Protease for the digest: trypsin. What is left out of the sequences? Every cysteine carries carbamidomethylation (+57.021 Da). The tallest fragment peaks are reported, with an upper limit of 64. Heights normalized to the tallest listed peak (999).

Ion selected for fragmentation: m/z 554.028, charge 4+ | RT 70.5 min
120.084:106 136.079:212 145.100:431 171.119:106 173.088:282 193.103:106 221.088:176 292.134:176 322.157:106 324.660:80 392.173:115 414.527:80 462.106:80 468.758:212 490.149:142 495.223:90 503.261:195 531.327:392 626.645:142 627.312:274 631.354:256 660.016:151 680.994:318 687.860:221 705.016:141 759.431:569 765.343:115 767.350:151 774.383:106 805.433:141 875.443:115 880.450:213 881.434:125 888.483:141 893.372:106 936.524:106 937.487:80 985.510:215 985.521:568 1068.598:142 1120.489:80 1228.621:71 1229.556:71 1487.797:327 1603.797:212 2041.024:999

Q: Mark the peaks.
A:
531.327,y4
759.431,y6 +EV
888.483,y7 +E
985.521,y8 +P
687.860,y11++ +NKM[+15.9949]
1487.797,y12 +L
875.443,y14++ +FD
626.645,y16+++ +GA
2041.024,y17 +Y
680.994,y17+++
145.100,a2
503.261,LNKM[+15.9949] internal

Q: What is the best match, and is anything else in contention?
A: TAYGAFDLNKM[+15.9949]PEEVIDRK
Confidence in the match: 0.99
Also possible: n/a

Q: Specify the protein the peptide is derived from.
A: BRO1 domain and CAAX motif containing (D915_006907, A0A4E0R3D7), residues 371 to 389.